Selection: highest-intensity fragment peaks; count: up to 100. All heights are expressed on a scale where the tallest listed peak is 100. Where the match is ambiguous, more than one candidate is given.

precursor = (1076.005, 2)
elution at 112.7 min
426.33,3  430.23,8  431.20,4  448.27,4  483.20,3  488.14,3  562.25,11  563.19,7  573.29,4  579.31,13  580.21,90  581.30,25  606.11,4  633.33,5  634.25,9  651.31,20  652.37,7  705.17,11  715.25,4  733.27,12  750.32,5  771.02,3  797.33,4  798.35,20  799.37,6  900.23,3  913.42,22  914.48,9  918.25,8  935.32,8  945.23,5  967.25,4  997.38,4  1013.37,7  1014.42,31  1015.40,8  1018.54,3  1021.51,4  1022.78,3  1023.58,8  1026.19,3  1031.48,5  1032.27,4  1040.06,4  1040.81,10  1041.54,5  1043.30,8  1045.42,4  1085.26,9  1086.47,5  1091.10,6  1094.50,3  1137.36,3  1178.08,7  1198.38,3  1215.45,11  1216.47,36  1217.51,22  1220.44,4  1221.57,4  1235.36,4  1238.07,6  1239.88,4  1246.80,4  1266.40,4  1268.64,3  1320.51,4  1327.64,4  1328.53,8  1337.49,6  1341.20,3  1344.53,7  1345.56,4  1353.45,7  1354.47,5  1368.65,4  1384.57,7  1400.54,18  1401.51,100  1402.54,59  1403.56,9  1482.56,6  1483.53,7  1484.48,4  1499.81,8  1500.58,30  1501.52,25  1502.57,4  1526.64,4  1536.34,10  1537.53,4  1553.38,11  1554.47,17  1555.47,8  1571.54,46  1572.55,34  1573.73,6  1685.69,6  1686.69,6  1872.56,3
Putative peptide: YAAC(+57.02)NAVGQMATDFAPGFQK(+4.03)
ID confidence: 99%
Calculated mass: 2149.9863 Da
Bond coverage: 13 of 19
Source protein: Importin-5 (IPO5, O00410)
Position in protein: 417-436
Precursor neutral mass: 2149.995 Da
Fragment matches:
426.33,y3
483.20,y4
562.25,y5-18 or b5-18
580.21,y5 or b5
634.25,b6-17 or y6-17
651.31,y6
652.37,y6 iso1
733.27,b7-17
750.32,b7
798.35,y7
799.37,y7 iso1
913.42,y8
914.48,y8 iso1
918.25,b9-17
935.32,b9
997.38,y9-17
1014.42,y9
1015.40,y9 iso1
1085.26,y10
1137.36,b11
1198.38,y11-18
1216.47,y11
1217.51,y11 iso1
1220.44,b12-18
1221.57,b12-18 iso1
1344.53,y12
1345.56,y12 iso1
1353.45,b13
1354.47,b13 iso1
1384.57,y13-17
1401.51,y13
1402.54,y13 iso1
1500.58,y14
1501.52,y14 iso1
1554.47,b15-17
1555.47,b15-17 iso1
1571.54,y15 or b15
1685.69,y16
1686.69,y16 iso1
1872.56,b18

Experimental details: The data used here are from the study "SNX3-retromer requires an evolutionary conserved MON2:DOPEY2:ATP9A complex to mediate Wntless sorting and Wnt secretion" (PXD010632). Source species: Homo sapiens. Experimental condition: strain: RPE-1; material: cell lysate; extract: GFP nanotrap immunoprecipitation; silac channels: GFP (light), GFP-SNX3 (medium), GFP-SNX12 (heavy). Protease: trypsin. Spectra from LTQ Orbitrap Velos, fragmentation method CID. Low-resolution MS/MS; allow 0.5 m/z on fragment masses.